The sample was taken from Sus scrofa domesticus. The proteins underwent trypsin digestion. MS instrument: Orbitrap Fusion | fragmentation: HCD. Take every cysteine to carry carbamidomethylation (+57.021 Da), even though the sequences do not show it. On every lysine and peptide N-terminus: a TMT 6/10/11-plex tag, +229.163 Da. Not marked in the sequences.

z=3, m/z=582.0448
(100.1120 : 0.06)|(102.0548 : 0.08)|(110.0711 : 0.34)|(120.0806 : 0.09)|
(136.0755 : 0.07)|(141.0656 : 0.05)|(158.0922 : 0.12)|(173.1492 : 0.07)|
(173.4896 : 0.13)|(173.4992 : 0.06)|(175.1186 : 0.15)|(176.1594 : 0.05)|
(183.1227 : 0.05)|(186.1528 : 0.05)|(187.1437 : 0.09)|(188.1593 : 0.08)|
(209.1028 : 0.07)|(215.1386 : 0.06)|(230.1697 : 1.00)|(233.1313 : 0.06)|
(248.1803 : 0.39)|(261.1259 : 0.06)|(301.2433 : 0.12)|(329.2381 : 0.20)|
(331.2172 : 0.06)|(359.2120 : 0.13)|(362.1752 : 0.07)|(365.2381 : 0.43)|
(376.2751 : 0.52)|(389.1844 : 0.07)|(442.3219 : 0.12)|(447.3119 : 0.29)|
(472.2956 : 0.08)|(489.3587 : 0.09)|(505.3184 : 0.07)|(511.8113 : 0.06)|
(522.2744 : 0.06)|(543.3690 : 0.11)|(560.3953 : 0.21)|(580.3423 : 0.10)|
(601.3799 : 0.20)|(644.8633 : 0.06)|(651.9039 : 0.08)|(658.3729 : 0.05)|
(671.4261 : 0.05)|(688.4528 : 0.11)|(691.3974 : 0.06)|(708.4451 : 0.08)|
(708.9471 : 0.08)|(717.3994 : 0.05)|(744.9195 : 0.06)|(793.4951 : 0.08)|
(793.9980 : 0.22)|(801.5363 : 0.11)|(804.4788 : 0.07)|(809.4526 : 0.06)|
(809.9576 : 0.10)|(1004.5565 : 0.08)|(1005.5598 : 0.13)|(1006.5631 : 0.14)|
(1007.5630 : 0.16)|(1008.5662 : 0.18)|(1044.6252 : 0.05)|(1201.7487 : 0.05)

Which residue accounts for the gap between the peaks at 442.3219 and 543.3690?
Between the peaks lies a gap of 101.0471, matching threonine (T), for which the residue mass is 101.0477.

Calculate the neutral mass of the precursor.
1743.113 Da. Working: subtract the proton mass 1.00728 from the m/z, then multiply by 3.

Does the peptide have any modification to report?
No modifications to list.

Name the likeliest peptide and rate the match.
VITPEEIKK [near certain, 98%]

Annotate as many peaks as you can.
376.2751 y_1 | 1201.7487 y_6 | 601.3799 y_6++ | 651.9039 y_7++ | 708.4451 y_8++ | 329.2381 b_1 | 442.3219 b_2 | 543.3690 b_3 | 301.2433 a_1 | 102.0548 imm(E) | 230.1697 cleaved tag | 708.9471 y_8++ M+1

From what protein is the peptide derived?
Titin (A0A480SN35), residues 9494 to 9502 (shared; other genes: 18).

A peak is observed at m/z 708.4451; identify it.
m/z 708.4451 is labelled y_8++, which refers to the last 8 residues (ITPEEIKK), charge 2+.